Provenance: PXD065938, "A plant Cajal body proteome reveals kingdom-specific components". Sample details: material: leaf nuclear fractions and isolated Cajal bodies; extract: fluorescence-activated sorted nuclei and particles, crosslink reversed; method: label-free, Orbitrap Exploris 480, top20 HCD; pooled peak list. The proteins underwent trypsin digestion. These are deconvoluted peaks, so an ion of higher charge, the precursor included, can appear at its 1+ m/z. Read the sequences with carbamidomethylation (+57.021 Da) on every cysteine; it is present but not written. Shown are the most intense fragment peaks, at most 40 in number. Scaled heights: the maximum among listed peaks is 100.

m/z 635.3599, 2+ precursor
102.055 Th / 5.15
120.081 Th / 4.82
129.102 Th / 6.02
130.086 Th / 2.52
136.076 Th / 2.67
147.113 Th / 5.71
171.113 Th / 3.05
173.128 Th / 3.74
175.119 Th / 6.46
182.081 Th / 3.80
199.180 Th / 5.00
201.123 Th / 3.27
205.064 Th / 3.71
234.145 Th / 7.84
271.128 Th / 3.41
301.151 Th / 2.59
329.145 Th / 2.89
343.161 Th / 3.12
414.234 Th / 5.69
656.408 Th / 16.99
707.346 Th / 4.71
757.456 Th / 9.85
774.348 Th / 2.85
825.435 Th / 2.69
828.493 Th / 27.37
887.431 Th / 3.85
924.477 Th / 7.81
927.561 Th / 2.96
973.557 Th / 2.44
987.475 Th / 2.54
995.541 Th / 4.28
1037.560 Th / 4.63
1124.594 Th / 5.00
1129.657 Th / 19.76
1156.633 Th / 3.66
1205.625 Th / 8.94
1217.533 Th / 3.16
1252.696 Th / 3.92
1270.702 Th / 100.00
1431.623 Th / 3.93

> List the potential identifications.
LGN[+0.9840]GVATPLVTAR
Probability correct: 98%
Close rivals: none

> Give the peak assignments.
{"y8": 828.493, "y6": 656.408, "y7": 757.456, "y1": 175.119, "y12": 1156.633, "b4": 343.161, "b2": 171.113, "y9": 927.561, "internal-GN[+0.9840]GV": 329.145}

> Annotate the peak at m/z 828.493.
At m/z 828.493 the ion is y8, which denotes the last 8 residues (ATPLVTAR), charge 1+.